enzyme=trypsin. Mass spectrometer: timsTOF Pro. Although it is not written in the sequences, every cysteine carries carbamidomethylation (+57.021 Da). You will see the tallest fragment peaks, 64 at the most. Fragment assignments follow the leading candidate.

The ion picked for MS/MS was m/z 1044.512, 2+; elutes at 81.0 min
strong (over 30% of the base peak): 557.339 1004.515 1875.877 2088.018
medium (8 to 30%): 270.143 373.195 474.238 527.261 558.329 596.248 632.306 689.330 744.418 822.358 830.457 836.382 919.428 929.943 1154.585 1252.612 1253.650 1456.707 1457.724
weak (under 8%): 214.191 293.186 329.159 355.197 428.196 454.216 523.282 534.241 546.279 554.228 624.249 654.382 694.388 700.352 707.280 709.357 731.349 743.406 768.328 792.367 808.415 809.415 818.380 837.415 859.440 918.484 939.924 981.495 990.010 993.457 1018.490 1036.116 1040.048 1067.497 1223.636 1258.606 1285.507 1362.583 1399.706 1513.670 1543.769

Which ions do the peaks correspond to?
y5	557.339
y6	743.406
y7	830.457
y9	1004.515
y11	1252.612
y12	1399.706
y12²⁺	700.352
y13	1456.707
y14	1543.769
y17	1875.877
b3	373.195
b4	474.238
b6	632.306
b7	689.330
b8	836.382
y17-NH3²⁺	929.943
b5-H2O	527.261
b8-H2O	818.380
b9-H2O	919.428
b14-H2O	1513.670
parent	2088.018

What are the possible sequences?
LVCTASGFTFSSSWPSVVR - 99%

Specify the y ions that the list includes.
y5, y6, y7, y9, y11, y12, y13, y14 and y17.

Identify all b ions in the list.
b3, b4, b6, b7 and b8.

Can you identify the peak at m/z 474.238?
The peak at m/z 474.238 comes from b4, that is, the first 4 residues (LVCT), charge 1+.

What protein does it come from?
Ig-like domain-containing protein (A0A8C1M3J9, Cyprinus carpio), residues 16 to 34.